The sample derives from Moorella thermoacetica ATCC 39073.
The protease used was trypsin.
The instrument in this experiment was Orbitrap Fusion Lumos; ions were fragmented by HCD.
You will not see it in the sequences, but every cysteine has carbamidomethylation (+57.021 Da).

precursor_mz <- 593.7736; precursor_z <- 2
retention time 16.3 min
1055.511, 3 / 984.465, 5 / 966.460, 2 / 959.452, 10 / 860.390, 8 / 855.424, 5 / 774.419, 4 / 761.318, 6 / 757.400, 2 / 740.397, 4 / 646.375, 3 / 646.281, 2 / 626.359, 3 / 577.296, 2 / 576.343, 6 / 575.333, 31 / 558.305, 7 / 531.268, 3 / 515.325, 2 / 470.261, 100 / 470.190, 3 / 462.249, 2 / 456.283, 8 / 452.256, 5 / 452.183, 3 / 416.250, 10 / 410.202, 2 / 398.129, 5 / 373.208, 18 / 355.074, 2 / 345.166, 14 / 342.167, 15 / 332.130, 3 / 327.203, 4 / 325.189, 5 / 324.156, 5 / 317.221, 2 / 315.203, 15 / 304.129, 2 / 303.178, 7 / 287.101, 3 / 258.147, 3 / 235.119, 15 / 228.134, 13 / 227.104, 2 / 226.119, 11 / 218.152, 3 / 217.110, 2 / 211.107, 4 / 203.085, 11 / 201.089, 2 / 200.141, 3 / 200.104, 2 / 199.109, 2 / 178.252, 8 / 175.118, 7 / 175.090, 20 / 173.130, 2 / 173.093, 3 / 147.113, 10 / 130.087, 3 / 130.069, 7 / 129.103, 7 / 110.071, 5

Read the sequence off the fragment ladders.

A precursor at m/z 593.7736 with charge 2+ means a neutral mass of 1185.533 Da.

Reading the y ions from the C-terminus, with water plus a proton (19.018) as the start:
y1 147.113: +128.095 = K
y3 373.208: +226.095 = tentatively E + P, order unknown
y4 470.261: +97.053 = P
y? 626.359: +156.098 = tentatively R, or G + V, order unknown
y? 740.397: +114.038 = N
y? 855.424: +115.027 = D
y? 984.465: +129.041 = E
y? 1055.511: +71.046 = A
End of the y ladder to MH+: 131.03 = M

b ions, from the N-terminus, starting at a proton (1.007):
b2 203.085: +202.078 = tentatively A + M, or D + S, or T + T, order unknown
b3 332.130: +129.045 = E

The steps fix MAEDN<gap 156.098>P<gap 226.095>K, where a mass stands for residues that they leave open.

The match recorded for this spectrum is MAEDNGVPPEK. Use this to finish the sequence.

GV accounts for the 156.098 gap (calc. 156.090).
PE accounts for the 226.095 gap (calc. 226.095).
Whole peptide: calculated 1185.534 Da, measured 1185.533.

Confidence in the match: confident
Fragment ions:
- y1-H2O, 129.103
- y1-NH3, 130.087
- y1, 147.113
- internal AE-CO, 173.093
- a2, 175.090
- internal PE-CO, 199.109
- internal AE, 201.089
- b2, 203.085
- internal PE, 227.104
- y2-H2O, 258.147
- internal DNG, 287.101
- a3, 304.129
- internal PPE, 324.156
- b3, 332.130
- y3, 373.208
- y4-H2O, 452.256
- y4, 470.261
- y6, 626.359
- y7, 740.397
- y8, 855.424
- y9-H2O, 966.460
- y9, 984.465
- y10, 1055.511